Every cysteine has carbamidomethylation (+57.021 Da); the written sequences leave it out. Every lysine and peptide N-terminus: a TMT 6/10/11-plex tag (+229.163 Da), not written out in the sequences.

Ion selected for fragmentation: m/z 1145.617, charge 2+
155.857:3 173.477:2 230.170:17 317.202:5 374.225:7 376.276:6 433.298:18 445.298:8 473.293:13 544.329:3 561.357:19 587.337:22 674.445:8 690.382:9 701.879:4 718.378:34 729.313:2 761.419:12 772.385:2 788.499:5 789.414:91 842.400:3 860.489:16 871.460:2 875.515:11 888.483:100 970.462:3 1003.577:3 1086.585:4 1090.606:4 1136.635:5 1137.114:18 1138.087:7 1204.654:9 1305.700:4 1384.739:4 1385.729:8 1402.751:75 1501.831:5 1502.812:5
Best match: SGVNMAVPTGGSQSNIQGK
Confidence: 0.99
Lower-ranked matches: none found
Modified residues: only the fixed ones; Molecular formula: C90[13C]8H166N26[15N]2O32S; Explained intensity: 94%; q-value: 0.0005; Neutral mass: 2289.219 Da
Explained peaks: cleaved tag (230.170) | b1 (317.202) | b2 (374.225) | y1 (376.276) | y2 (433.298) | a3 (445.298) | b3 (473.293) | y3-NH3 (544.329) | y3 (561.357) | b4 (587.337) | y4 (674.445) | a5 (690.382) | y12++ (701.879) | b5 (718.378) | a6 (761.419) | b6-NH3 (772.385) | b6 (789.414) | a7 (860.489) | b7-NH3 (871.460) | y6 (875.515) | b7 (888.483) | y7 (1003.577) | b9 (1086.585) | y8 (1090.606) | p-NH3++ (1137.114) | y10 (1204.654) | y11 (1305.700) | y12-H2O (1384.739) | y12-NH3 (1385.729) | y12 (1402.751) | y13 (1501.831)

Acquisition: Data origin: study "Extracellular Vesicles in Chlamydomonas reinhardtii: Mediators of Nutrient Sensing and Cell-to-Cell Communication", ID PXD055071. Sample organism: Chlamydomonas reinhardtii. Experimental condition: material: extracellular vesicles from culture medium. Protein digestion was performed with trypsin. Fragment spectra were generated by HCD and measured on Orbitrap Fusion.